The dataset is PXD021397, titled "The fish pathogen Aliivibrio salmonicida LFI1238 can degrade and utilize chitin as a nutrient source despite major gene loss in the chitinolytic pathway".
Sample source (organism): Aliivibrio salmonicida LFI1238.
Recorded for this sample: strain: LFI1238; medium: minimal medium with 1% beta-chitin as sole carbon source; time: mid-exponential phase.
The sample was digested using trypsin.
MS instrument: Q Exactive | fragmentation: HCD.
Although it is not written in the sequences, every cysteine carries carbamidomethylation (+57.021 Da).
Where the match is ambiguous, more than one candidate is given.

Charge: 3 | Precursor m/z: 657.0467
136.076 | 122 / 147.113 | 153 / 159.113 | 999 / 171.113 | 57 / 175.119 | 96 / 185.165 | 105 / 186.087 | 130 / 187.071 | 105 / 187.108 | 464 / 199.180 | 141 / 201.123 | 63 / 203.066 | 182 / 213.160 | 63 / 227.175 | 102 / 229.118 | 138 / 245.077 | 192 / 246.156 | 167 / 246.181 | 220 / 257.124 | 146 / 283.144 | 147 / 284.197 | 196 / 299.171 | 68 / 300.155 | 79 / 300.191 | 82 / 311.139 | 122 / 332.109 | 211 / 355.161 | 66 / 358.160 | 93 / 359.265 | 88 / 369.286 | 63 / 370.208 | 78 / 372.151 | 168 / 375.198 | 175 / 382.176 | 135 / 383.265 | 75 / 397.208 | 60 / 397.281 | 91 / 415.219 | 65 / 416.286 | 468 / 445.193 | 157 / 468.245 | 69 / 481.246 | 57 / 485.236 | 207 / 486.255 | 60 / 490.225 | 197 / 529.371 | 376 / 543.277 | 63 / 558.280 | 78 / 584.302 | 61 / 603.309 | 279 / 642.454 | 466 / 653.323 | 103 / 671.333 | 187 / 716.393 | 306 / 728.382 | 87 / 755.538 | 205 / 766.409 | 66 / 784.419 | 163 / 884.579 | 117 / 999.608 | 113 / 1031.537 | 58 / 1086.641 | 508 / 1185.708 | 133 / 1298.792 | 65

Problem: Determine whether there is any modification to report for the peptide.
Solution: Negative.

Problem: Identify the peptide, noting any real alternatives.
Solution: SVIDAGQLVSDEIILGLVK
Reliability: 0.99

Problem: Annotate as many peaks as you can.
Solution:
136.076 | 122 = ? / 147.113 | 153 = y1 / 159.113 | 999 = a2 / 171.113 | 57 = internal-LG / 175.119 | 96 = ? / 185.165 | 105 = internal-VI-CO / 186.087 | 130 = internal-GQ / 187.071 | 105 = internal-DA / 187.108 | 464 = b2 / 199.180 | 141 = internal-II-CO / 201.123 | 63 = internal-ID-CO / 203.066 | 182 = internal-SD / 213.160 | 63 = internal-VI / 227.175 | 102 = internal-II / 229.118 | 138 = internal-ID / 245.077 | 192 = internal-DE / 246.156 | 167 = ? / 246.181 | 220 = y2 / 257.124 | 146 = internal-AGQ / 283.144 | 147 = ? / 284.197 | 196 = internal-ILG / 299.171 | 68 = internal-GQL / 300.155 | 79 = internal-IDA / 300.191 | 82 = b3 / 311.139 | 122 = ? / 332.109 | 211 = internal-SDE / 355.161 | 66 = ? / 358.160 | 93 = internal-DEI / 359.265 | 88 = y3 / 369.286 | 63 = ? / 370.208 | 78 = internal-AGQL / 372.151 | 168 = internal-DAGQ / 375.198 | 175 = ? / 382.176 | 135 = ? / 383.265 | 75 = internal-LGLV / 397.208 | 60 = b4-H2O / 397.281 | 91 = internal-IILG / 415.219 | 65 = b4 / 416.286 | 468 = y4 / 445.193 | 157 = internal-SDEI / 468.245 | 69 = b5-H2O / 481.246 | 57 = ? / 485.236 | 207 = ? / 486.255 | 60 = b5 / 490.225 | 197 = ? / 529.371 | 376 = y5 / 543.277 | 63 = b6 / 558.280 | 78 = ? / 584.302 | 61 = ? / 603.309 | 279 = ? / 642.454 | 466 = y6 / 653.323 | 103 = b7-H2O / 671.333 | 187 = b7 / 716.393 | 306 = ? / 728.382 | 87 = ? / 755.538 | 205 = y7 / 766.409 | 66 = b8-H2O / 784.419 | 163 = b8 / 884.579 | 117 = y8 / 999.608 | 113 = y9 / 1031.537 | 58 = ? / 1086.641 | 508 = y10 / 1185.708 | 133 = y11 / 1298.792 | 65 = y12

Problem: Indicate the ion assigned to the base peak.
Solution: The peak at m/z 159.113 belongs to a2, i.e. the first 2 residues (SV), charge 1+, minus CO.